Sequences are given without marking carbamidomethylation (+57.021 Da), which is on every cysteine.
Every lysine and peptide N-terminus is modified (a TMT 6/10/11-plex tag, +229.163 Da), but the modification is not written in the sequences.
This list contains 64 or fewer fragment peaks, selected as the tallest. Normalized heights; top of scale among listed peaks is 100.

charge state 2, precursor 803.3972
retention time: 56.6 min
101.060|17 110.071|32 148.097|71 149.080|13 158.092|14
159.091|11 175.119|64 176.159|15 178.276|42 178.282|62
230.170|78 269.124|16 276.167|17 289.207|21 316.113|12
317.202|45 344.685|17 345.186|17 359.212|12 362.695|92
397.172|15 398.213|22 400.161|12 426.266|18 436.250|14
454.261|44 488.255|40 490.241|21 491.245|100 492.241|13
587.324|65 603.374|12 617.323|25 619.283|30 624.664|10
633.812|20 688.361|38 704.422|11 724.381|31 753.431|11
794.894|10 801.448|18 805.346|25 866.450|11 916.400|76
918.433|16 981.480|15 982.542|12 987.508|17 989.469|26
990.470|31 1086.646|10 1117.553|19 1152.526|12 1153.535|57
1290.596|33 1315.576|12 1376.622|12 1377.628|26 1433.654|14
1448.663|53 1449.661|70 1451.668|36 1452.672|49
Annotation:
| m/z | ion |
|---|---|
| 175.12 | y1 |
| 490.24 | y3 |
| 619.28 | y4 |
| 805.35 | y6 |
| 918.43 | y7 |
| 989.47 | y8 |
| 1152.53 | y9 |
| 317.20 | b1 |
| 454.26 | b2 |
| 617.32 | b3 |
| 688.36 | b4 |
| 801.45 | b5 |
| 987.51 | b7 |
| 158.09 | y1-17 |
| 436.25 | b2-18 |
| 289.21 | a1 |
| 426.27 | a2 |
| 316.11 | internal-GEE |
| 110.07 | immonium H |
| 159.09 | immonium W |
| 230.17 | cleaved tag |
| 990.47 | y8 isotope |
Candidates, best first: {"SHYAIGEEWER": 0.99}
Chemical formula: C69[13C]4H105N18[15N]O22 | Monoisotopic mass: 1604.7786 Da | Matched intensity: 33% | Bonds covered: 8 of 10 | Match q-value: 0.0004 | Specificity: one end was not made by the enzyme | Stretches of unproven order: G6-E7, W9-E10

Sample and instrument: Species in the dataset: Canis lupus familiaris and Angiostrongylus vasorum. Experimental condition: material: serum; health: healthy; tmt channels: Angiostrongylus vasorum ESP-treated and PBS control, 5 dogs each; extract: post-polymer N-terminal peptides (TAILS). Protease for the digest: trypsin. Fragment spectra were generated by HCD and measured on Orbitrap Fusion Lumos.